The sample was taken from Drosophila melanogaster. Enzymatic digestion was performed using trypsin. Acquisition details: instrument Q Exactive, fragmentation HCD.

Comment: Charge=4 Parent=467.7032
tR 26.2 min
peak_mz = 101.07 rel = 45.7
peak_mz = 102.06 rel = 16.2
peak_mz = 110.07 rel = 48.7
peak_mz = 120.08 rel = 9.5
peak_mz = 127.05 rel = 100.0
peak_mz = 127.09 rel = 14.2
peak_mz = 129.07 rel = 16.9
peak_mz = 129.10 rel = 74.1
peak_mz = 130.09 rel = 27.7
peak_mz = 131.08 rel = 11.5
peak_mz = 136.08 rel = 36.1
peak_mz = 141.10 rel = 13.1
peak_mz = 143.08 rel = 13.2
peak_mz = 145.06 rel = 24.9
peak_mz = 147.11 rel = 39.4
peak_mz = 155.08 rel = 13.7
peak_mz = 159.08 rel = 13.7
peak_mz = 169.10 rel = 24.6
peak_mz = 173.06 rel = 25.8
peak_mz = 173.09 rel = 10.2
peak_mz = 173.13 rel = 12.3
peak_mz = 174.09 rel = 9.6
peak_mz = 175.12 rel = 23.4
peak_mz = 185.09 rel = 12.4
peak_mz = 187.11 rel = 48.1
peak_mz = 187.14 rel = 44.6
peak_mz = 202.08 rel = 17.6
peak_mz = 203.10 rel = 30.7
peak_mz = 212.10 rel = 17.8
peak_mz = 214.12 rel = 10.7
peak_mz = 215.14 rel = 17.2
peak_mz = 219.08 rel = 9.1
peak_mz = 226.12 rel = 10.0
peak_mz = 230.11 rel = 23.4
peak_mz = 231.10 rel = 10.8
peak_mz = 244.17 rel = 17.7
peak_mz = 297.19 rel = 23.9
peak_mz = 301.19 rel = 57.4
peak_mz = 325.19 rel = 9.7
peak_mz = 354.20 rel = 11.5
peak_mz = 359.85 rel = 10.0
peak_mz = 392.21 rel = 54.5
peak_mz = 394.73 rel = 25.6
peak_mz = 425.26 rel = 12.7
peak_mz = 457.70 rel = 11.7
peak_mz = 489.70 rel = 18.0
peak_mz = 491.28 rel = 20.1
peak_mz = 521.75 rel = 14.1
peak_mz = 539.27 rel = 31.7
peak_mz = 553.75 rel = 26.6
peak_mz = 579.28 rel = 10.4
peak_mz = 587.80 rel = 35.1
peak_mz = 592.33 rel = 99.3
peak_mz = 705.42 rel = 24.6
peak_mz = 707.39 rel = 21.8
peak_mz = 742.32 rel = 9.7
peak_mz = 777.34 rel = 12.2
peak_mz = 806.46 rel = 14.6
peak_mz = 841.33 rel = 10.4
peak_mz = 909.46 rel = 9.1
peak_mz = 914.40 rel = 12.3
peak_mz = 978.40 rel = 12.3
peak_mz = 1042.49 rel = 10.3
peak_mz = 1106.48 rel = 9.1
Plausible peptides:
- GDVNSAW(diox)KHDM(ox)YDGPK | 0.80
Neutral mass: 1866.784 Da
Interpreted peaks: y_1-H2O = 129.10; y_3 = 301.19; immonium H = 110.07; y_1 = 147.11; immonium Y = 136.08; y_1-NH3 = 130.09; y_9^2 = 553.75; b_2 = 173.06; a_2 = 145.06; y_8^2 = 489.70; y_2 = 244.17; y_9-CH4SO^2 = 521.75; y_8-CH4SO = 914.40; y_8 = 978.40; y_7-CH4SO = 777.34; y_8-CH4SO^2 = 457.70; y_5 = 579.28; y_7 = 841.33; y_9-CH4SO = 1042.49